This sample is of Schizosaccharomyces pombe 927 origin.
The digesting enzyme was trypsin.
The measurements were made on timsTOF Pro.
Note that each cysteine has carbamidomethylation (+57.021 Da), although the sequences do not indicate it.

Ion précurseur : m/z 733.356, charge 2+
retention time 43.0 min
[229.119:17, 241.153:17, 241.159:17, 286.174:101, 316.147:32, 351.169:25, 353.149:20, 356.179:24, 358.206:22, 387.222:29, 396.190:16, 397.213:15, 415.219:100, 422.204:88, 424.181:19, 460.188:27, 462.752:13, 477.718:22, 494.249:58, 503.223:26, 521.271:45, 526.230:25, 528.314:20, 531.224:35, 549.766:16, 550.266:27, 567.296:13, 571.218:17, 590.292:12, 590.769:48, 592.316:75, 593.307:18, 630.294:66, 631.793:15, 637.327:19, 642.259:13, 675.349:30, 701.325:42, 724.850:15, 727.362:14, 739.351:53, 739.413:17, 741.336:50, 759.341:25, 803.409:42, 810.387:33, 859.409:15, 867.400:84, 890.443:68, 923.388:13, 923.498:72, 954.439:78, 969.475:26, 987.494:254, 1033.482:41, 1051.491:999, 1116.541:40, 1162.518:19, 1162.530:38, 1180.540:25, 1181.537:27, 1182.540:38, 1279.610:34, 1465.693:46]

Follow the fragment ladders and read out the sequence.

Converting the precursor at m/z 733.356 (2+) to neutral mass gives 1464.697 Da.

y ions read from the C-terminal end; the starting point is water plus a proton (19.018):
y ion 351.169: +332.151 = an unassigned stretch
y ion 422.204: +71.035 = A
y ion 521.271: +99.067 = V
y ion 592.316: +71.045 = A
y ion 739.351: +147.035 = M(+15.99)
y ion 810.387: +71.036 = A
y ion 867.400: +57.013 = G
y ion 954.439: +87.039 = S
y ion 1051.491: +97.052 = P
y ion 1180.540: +129.049 = E
y ion 1279.610: +99.070 = V
What remains between the final y ion and the whole peptide (MH+)? 186.09 = a gap that could be W, or S + V

b ions in order from the N-terminus, measured from a proton (1.007):
b ion 286.174: +285.167 = a gap that could be V + W
b ion 415.219: +129.045 = E
b ion 727.362: +312.143 = an unassigned stretch

From these steps alone: {186.09}VEPSGAM[Oxidation]AVA{332.151}.

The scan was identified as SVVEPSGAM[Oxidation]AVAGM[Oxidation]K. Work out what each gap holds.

SV accounts for the 186.09 gap (calc. 186.100).
GM[Oxidation]K accounts for the 332.151 gap (calc. 332.152).
Peptide mass: 1464.695 Da (calculated).

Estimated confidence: 99%
Peak identities: internal VE = 229.119, b3 = 286.174, y3 = 351.169, y4-CH4SO = 358.206, a4 = 387.222, b4-H2O = 397.213, b4 = 415.219, y4 = 422.204, internal PSGAM[Oxidation] = 460.188, y10++ = 477.718, y5 = 521.271, y6-CH4SO = 528.314, internal PSGAM[Oxidation]A = 531.224, y12++ = 590.769, y6 = 592.316, y13-NH3++ = 631.793, y7-CH4SO = 675.349, parent-NH3++ = 724.850, b8 = 727.362, y7 = 739.351, y9-CH4SO = 803.409, y8 = 810.387, y9 = 867.400, y10-CH4SO = 890.443, y10 = 954.439, y11-CH4SO = 987.494, y11-H2O = 1033.482, y11 = 1051.491, y12-CH4SO = 1116.541, y12-H2O = 1162.518, y12 = 1180.540, y12 iso1 = 1181.537, y12 iso2 = 1182.540, y13 = 1279.610, parent = 1465.693